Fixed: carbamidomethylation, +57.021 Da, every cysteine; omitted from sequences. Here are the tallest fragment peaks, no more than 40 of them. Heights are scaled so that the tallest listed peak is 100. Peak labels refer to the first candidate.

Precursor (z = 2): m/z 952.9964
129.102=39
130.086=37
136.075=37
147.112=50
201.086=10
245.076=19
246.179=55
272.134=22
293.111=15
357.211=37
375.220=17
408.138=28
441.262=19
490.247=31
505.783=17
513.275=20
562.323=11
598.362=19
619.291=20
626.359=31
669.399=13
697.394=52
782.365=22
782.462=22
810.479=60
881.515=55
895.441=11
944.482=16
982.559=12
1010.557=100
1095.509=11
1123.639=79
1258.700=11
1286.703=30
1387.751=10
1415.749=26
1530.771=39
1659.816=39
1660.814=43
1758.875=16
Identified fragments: [(129.10, "y1-H2O"), (130.09, "y1-NH3"), (136.08, "imm Y"), (147.11, "y1"), (201.09, "int AE"), (245.08, "int ED"), (246.18, "y2"), (272.13, "b2"), (293.11, "int YE"), (357.21, "y3-H2O"), (375.22, "y3"), (408.14, "int YED"), (441.26, "b8^2"), (490.25, "y4"), (505.78, "b9^2"), (513.28, "b4"), (562.32, "b10^2"), (598.36, "a5"), (619.29, "y5"), (626.36, "b5"), (669.40, "a6"), (697.39, "b6"), (810.48, "b7"), (881.52, "b8"), (895.44, "y7"), (944.48, "prec-NH3^2"), (982.56, "a9"), (1010.56, "b9"), (1095.51, "y9"), (1123.64, "b10"), (1258.70, "a11"), (1286.70, "b11"), (1387.75, "a12"), (1415.75, "b12"), (1530.77, "b13"), (1659.82, "b14"), (1660.81, "b14 13C"), (1758.88, "b15")]
Matches:
#1 RDLQLALAELYEDEVK: high
PTMs: none
Calculated monoisotopic mass: 1903.9891 Da
Mass error: -5.7 ppm
Intensity explained: 96%
Backbone bonds with an ion: 13 of 15
Protein: UBX domain-containing protein 2B (UBXN2B, Q14CS0)
Measured neutral mass: 1903.978 Da

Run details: Sample species: Homo sapiens. Precursor fragmentation: HCD.